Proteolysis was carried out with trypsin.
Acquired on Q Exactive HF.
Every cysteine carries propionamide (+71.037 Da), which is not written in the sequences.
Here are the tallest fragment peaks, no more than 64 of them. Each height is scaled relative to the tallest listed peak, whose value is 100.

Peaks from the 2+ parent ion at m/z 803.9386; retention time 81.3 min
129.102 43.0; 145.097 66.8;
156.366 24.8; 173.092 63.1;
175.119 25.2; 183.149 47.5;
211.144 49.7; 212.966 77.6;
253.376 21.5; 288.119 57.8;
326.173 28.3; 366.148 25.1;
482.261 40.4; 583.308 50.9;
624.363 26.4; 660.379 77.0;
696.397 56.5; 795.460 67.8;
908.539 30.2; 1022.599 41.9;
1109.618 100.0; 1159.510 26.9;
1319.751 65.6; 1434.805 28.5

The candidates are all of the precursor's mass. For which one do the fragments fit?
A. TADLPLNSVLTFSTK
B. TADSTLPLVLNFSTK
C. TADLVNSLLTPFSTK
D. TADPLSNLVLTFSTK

D, i.e. TADPLSNLVLTFSTK.

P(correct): 99%
Identified fragments:
129.102	y1-H2O
145.097	a2
173.092	b2
183.149	internal PL-CO
211.144	internal PL
288.119	b3
326.173	internal DPL
482.261	y4
583.308	y5
660.379	y12²⁺
696.397	y6
795.460	y7
908.539	y8
1022.599	y9
1109.618	y10
1319.751	y12
1434.805	y13